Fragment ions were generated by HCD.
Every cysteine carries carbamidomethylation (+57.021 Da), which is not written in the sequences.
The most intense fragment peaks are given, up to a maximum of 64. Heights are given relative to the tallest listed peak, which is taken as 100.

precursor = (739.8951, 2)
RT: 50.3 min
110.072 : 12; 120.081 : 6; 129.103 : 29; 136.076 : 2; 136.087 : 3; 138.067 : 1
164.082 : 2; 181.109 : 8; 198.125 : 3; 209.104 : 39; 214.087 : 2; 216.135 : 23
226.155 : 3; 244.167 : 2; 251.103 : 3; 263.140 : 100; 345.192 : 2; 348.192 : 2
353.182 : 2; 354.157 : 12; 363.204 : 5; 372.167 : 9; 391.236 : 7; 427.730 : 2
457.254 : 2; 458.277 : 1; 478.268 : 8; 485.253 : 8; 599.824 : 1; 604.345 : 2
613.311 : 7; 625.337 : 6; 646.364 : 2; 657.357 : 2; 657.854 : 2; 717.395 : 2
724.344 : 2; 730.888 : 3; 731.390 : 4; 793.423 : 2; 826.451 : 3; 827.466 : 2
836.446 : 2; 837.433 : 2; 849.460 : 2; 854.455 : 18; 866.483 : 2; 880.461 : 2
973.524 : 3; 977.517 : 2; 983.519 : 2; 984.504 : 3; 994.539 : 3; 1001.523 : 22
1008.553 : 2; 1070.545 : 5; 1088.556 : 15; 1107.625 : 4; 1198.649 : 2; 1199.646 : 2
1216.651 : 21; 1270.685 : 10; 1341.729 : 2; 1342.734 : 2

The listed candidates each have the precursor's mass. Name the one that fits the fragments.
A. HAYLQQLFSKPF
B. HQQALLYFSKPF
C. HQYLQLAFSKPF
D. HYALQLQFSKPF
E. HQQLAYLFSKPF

A

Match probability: 0.99
Marked peaks:
263.140	y2
391.236	y3
478.268	y4
625.337	y5
866.483	y7
994.539	y8
1107.625	y9
1270.685	y10
1341.729	y11
209.104	b2
372.167	b3
485.253	b4
613.311	b5
854.455	b7
427.730	b7(2+)
1001.523	b8
1088.556	b9
1216.651	b10
657.357	b11(2+)
849.460	y7-17
977.517	y8-17
354.157	b3-18
724.344	b6-17
836.446	b7-18
837.433	b7-17
983.519	b8-18
984.504	b8-17
1070.545	b9-18
1198.649	b10-18
599.824	b10-18(2+)
181.109	a2
457.254	a4
973.524	a8
730.888	prec-18(2+)
731.390	prec-17(2+)
198.125	int SK-18
216.135	int SK
226.155	int KP
345.192	int FSK-18
348.192	int AYL
363.204	int FSK
110.072	immonium H
120.081	immonium F
136.076	immonium Y
657.854	b11(2+) 13C
1199.646	b10-18 13C
1342.734	y11 13C